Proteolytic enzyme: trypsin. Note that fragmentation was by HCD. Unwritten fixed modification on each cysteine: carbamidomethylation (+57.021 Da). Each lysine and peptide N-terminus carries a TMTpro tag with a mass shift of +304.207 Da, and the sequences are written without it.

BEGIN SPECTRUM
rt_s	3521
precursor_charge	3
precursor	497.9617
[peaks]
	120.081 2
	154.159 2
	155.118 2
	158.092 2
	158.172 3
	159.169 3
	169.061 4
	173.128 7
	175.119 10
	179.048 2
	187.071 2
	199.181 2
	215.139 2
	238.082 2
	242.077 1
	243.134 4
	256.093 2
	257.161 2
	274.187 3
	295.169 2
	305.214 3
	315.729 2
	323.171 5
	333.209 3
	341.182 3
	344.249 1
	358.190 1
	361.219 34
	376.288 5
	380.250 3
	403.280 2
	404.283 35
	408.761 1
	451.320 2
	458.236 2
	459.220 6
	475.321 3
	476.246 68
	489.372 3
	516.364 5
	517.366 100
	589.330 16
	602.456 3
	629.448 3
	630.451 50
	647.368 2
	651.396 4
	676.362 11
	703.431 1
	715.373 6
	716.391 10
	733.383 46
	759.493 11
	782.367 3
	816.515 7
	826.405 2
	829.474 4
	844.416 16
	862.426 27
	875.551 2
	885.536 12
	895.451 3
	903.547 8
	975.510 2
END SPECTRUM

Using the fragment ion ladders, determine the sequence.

For the precursor at m/z 497.9617 in charge state 3+, the neutral mass is 1490.863 Da.

From a start of water plus a proton (19.018), the y ions read from the C-terminal end:
y1 175.119: +156.101 = R
y2 274.187: +99.068 = V
y3 361.219: +87.032 = S
y4 476.246: +115.027 = possibly D
y5 589.330: +113.084 = L/I
y6 676.362: +87.032 = S
y7 733.383: +57.021 = G
y8 862.426: +129.043 = E
y9 975.510: +113.084 = L/I
Gap between the last y ion and the whole peptide (MH+): 516.36 = perhaps L/I + V, after taking off the terminal +304.21 (order unknown)

b-ion series, N-terminus onward, starting at 1.007 (a proton):
b1 404.283: +403.276 = V with the terminal +304.21
b2 517.366: +113.083 = L/I
b3 630.451: +113.085 = L/I
b4 759.493: +129.042 = E
b5 816.515: +57.022 = G
b6 903.547: +87.032 = S

These singly charged ions give only part of the sequence: VLLEGSL<115.027>SVR. L stands for leucine or isoleucine, which have the same mass.

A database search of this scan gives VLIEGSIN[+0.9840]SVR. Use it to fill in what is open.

N[+0.9840] weighs 115.027, for the gap of 115.027.
Total: 1490.863 Da calculated, 1490.863 Da from the precursor.

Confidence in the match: confident
Identified fragments:
y1: 175.119
y2: 274.187
y3: 361.219
y4: 476.246
y5: 589.330
y5(2+): 295.169
y6: 676.362
y7: 733.383
y8: 862.426
y9: 975.510
b1: 404.283
b2: 517.366
b3: 630.451
b4: 759.493
b5: 816.515
b6: 903.547
y1-NH3: 158.092
y2-NH3: 257.161
y4-H2O: 458.236
y4-NH3: 459.220
y7-H2O: 715.373
y7-H2O(2+): 358.190
y8-H2O: 844.416
b6-H2O: 885.536
a1: 376.288
a2: 489.372
a3: 602.456
a6: 875.551
internal EG-H2O: 169.061
internal EG: 187.071
internal IE-CO: 215.139
internal IE: 243.134
whole tag: 305.214